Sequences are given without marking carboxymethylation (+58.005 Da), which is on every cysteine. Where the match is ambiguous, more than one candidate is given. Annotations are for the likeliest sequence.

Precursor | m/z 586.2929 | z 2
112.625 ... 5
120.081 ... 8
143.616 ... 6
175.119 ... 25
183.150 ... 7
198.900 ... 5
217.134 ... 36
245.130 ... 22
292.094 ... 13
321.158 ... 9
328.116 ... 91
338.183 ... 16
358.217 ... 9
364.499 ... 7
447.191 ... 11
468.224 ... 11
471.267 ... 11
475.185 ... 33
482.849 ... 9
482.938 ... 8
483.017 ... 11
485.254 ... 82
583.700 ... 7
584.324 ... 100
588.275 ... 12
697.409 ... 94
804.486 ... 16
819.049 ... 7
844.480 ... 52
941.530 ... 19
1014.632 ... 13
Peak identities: 175.119 is y1 +R, 338.183 is y2 +Y, 485.254 is y3 +F, 584.324 is y4 +V, 697.409 is y5 +L, 844.480 is y6 +F, 941.530 is y7 +P, 471.267 is y7^2+, 328.116 is b3 +(+27.99)-SDP, 475.185 is b4 +F, 588.275 is b5 +L, 321.158 is y2-NH3, 468.224 is y3-NH3, 447.191 is a4, 217.134 is int PF-CO, 245.130 is int PF, 358.217 is int PFL, 120.081 is immonium F
Candidates, best first:
* (+27.99)-SDPFLVFYR	0.90
Share of listed intensity explained: 85%
Bond coverage: 7 of 8
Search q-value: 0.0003
Stretches of unproven order: S1-D2

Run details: The sample material stems from Homo sapiens. Sample conditions: material: immortalized podocytes, streptavidin pulldown; treatment: BioID bait Rac1; genotype: wild type. Proteins were cut into peptides with trypsin. Analysis was carried out on Orbitrap Fusion.